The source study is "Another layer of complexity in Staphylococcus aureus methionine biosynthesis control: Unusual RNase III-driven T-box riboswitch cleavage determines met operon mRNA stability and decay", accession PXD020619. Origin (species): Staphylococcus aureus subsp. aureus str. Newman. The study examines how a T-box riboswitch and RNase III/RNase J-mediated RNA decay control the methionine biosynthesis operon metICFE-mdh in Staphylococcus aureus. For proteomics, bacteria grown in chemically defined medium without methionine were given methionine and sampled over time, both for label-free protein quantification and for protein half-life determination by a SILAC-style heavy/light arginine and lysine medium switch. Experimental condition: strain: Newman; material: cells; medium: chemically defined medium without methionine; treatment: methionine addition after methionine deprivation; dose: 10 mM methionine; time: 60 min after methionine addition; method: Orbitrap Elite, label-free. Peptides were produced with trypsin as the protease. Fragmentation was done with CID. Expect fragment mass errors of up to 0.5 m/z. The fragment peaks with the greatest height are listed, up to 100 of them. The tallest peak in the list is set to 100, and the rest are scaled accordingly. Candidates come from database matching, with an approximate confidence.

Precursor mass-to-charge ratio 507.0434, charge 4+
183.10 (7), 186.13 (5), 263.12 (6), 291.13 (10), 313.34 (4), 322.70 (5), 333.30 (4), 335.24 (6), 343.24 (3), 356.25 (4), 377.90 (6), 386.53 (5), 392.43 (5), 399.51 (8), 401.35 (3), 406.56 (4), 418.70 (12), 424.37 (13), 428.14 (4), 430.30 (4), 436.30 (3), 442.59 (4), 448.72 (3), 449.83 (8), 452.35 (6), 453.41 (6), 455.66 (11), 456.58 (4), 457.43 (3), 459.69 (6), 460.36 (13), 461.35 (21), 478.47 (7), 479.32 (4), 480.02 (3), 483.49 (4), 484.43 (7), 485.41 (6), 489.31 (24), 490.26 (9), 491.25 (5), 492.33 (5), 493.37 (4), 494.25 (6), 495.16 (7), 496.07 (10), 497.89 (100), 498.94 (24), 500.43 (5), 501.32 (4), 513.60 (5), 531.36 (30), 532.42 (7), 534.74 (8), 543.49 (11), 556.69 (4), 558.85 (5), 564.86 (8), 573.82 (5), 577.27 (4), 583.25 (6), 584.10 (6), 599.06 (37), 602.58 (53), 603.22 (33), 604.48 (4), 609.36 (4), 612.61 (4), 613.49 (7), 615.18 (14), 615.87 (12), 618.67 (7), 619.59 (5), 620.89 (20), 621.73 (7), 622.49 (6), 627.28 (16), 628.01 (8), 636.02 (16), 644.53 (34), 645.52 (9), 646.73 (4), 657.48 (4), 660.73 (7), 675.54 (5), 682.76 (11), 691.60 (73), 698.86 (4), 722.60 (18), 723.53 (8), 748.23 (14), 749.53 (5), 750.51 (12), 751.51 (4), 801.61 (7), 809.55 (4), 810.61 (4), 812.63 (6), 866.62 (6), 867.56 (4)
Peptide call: KVVVVEHNYQGQLASIIK 99%
PTMs: none; Calculated monoisotopic mass: 2024.1419 Da; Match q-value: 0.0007; Source protein: Pyruvate flavodoxin ferredoxin oxidoreductase, alpha subunit (porA, A0A0H3K8F3); Position in protein: 529-546; Neutral mass: 2024.144 Da; Residues whose order the peaks leave open: K1-Q10, S15-K18
Peak assignments: {"y4": 460.36, "y5": 531.36, "y6": 644.53, "b10^2": 599.06, "b11^3": 418.70, "b12^2": 691.60, "b13^2": 748.23, "y5 13C": 532.42, "y6 13C": 645.52}